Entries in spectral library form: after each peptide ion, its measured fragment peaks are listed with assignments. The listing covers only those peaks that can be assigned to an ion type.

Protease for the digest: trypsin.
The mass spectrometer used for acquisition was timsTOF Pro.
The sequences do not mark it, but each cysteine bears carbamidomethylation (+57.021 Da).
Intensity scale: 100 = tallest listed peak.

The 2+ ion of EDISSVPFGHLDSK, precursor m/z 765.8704
439.207 8 int. PFGH
504.225 9 a_5
532.224 12 b_5
613.277 13 b_6-H2O
643.833 14 y_12²⁺
649.307 13 b_12²⁺
656.335 12 y_6
803.391 7 y_7
900.448 100 y_8
999.507 16 y_9
1086.561 8 y_10
Confidence: secure

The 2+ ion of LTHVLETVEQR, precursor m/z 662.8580
303.173 42 y_2
352.191 100 b_3
555.800 66 y_9²⁺
632.331 36 y_5
654.343 54 prec-NH3²⁺
761.375 63 y_6
874.462 71 y_7
Confidence: secure

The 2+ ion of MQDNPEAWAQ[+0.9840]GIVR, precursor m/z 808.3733
260.104 12 b_2
274.182 10 y_2
375.135 25 b_3
444.286 37 y_4
489.171 32 b_4
555.288 9 y_10-H2O²⁺
556.304 10 y_5-NH3
573.330 21 y_5
621.311 9 y_11²⁺
644.360 72 y_6
698.236 11 b_6-NH3
742.850 21 y_13²⁺
830.442 51 y_7
901.484 24 y_8
972.371 22 b_8
1127.573 100 y_10
Confidence: secure